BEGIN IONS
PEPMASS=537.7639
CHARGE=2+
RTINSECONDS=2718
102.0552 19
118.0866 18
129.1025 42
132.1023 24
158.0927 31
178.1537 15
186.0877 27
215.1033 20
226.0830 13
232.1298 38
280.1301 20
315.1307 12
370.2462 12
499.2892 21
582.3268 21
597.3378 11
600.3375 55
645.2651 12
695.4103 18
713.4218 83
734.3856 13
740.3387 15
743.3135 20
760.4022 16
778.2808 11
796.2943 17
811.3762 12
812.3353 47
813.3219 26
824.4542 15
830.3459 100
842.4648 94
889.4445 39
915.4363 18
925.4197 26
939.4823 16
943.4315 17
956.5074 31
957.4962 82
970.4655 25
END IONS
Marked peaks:
132.1023  y1
597.3378  y5
760.4022  y6
889.4445  y7
186.0877  b2
315.1307  b3
743.3135  b6
830.3459  b7
943.4315  b8
812.3353  b7-H2O
813.3219  b7-NH3
925.4197  b8-H2O
158.0927  a2
915.4363  a8
102.0552  imm. E
Top hit: NAEYHQSIL, high
Mods: none; Chemical formula: C47H71N13O16; Explained intensity: 38%; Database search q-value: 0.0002; Source protein: Programmed cell death 6-interacting protein (PDCD6IP, Q8WUM4); Residues: 255-263; Organism: Homo sapiens; Stretches of unproven order: N1-A2, H5-Q6

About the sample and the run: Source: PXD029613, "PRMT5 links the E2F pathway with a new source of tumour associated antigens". Sample origin: Homo sapiens. Sample conditions: strain: HCT116; material: colon cancer cells. The peptides were analyzed without enzymatic digestion. The measurements were made on Orbitrap Fusion Lumos.